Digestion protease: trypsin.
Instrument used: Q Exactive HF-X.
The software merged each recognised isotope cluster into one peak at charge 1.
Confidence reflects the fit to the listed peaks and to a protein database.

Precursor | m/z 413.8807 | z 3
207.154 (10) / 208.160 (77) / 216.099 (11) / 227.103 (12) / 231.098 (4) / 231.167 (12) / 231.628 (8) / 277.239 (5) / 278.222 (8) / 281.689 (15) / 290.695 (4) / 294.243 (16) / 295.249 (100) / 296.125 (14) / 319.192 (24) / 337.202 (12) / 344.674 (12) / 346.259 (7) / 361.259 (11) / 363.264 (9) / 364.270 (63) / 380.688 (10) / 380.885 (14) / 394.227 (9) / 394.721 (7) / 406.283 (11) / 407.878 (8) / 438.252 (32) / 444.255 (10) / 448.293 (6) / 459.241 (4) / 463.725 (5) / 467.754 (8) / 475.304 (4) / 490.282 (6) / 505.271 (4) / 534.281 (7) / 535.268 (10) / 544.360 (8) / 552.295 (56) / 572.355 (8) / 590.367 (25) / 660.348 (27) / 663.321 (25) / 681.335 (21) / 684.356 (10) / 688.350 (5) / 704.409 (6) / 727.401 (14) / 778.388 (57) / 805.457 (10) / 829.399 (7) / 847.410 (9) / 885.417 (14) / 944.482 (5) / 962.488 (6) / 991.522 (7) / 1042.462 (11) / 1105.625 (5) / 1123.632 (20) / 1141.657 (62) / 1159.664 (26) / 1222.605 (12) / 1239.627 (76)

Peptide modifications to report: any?
Yep: a heavy SILAC label on R1, a SILAC label on K2, phosphorylation on S3 and a SILAC label on K10.

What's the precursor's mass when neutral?
Result 1238.620 Da; calc: (m/z − 1.00728) × 3.

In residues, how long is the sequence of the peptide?
It has 10 residues.

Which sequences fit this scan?
R(+6.02)K(+4.03)S(+79.97)PENTEGK(+4.03)
Confidence in the match: near certain

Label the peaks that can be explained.
y2 208.160
internal NT 216.099
internal PE 227.103
internal TE 231.098
b4-H3PO4++ 231.167
b3++ 231.628
b2-H2O 277.239
b2-NH3 278.222
b2 295.249
y3-H2O 319.192
y3 337.202
b5++ 344.674
b3-H3PO4 364.270
y7-H2O++ 380.688
precursor-H2O+++ 407.878
y4 438.252
b8-H3PO4++ 467.754
y5-H2O 534.281
y5-NH3 535.268
y5 552.295
b5-H3PO4 590.367
a5 660.348
y6-H2O 663.321
y6 681.335
b5 688.350
b6-H3PO4 704.409
y7 778.388
b7-H3PO4 805.457
y8-H3PO4 847.410
b7-H2O 885.417
b9-H3PO4 991.522
precursor 1239.627

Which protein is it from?
High mobility group nucleosome-binding domain-containing protein 3 (HMGN3, Q15651), residues 4 to 13.